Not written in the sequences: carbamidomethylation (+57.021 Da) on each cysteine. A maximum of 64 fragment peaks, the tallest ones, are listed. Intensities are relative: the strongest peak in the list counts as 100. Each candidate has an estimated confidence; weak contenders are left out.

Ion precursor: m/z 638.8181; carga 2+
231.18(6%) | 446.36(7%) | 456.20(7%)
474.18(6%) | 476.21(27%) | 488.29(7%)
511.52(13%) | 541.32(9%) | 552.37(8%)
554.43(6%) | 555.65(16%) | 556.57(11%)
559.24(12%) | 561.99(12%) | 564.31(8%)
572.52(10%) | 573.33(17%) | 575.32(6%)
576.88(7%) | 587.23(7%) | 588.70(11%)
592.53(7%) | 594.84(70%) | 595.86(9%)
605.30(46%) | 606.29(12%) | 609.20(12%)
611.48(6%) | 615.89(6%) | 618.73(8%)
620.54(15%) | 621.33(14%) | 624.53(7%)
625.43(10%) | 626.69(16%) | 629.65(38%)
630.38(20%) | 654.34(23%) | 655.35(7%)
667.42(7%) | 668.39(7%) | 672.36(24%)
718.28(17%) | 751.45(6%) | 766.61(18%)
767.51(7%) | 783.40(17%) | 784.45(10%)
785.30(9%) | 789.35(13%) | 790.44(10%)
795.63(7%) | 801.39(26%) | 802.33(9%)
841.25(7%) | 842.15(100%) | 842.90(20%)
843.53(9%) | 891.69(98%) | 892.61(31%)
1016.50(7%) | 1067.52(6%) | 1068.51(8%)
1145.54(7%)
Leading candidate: TVSAEALESQEL
P(correct): 99%
Chemical formula: C53H89N13O23; Monoisotopic mass: 1275.6194 Da; Share of listed intensity explained: 30%; Bonds covered: 6 of 11; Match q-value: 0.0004; Protein match: Alpha-2-macroglobulin (A2M, P01023); Neutral mass: 1275.622 Da; Stretches of unproven order: T1-E5, S9-Q10
Labelled peaks: y5 at 605.30 | parent-H2O++ at 629.65 | y4 at 476.21 | b8 at 801.39 | b7 at 672.36 | b7-H2O at 654.34 | y6 at 718.28 | b8-H2O at 783.40 | y7 at 789.35 | b6 at 559.24 | y5 iso1 at 606.29 | b8-H2O iso1 at 784.45 | b8 iso1 at 802.33 | b6-H2O at 541.32 | b11 at 1145.54 | b5 at 488.29 | b10 at 1016.50 | y5-H2O at 587.23

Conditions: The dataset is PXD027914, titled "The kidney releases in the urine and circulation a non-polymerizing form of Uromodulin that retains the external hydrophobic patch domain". This sample is of Homo sapiens origin. Recorded for this sample: method: Orbitrap Fusion Lumos, chymotrypsin digest, CID. Digested with chymotrypsin. Tandem mass spectra were obtained by CID. Fragments were measured at unit resolution, so match them within 0.5 m/z.